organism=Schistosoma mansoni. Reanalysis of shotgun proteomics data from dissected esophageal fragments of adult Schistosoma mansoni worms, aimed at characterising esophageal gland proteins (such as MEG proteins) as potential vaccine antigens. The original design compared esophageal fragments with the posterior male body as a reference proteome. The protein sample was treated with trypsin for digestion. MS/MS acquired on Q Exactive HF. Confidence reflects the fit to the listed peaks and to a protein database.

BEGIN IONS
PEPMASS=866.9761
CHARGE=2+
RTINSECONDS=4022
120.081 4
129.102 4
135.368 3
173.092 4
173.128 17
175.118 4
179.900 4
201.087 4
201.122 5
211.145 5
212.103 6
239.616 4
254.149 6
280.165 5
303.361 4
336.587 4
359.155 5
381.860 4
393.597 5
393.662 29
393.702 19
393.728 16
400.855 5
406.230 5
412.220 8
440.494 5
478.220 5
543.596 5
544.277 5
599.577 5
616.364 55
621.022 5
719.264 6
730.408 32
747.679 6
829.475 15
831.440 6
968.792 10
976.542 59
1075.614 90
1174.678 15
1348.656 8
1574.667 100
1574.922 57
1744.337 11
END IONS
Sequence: SLGTAEVVFVNPLSATK [99%]
Molecular formula: C78H129N19O25 | Calculated mass: 1731.9407 Da | Intensity explained: 49% | Neutral mass: 1731.938 Da | Order taken from the database: S1-L2, G3-E6, P12-L13, S14-K17
Ions assigned:
1075.614: y10
976.542: y9
616.364: y6
730.408: y7
173.128: a2
829.475: y8
1174.678: y11
412.220: b5-H2O
212.103: internal-NP
201.122: b2
359.155: internal-GTAE
211.145: internal-PL
406.230: y4
120.081: F immonium
129.102: y1-H2O
173.092: internal-TA
201.087: internal-AE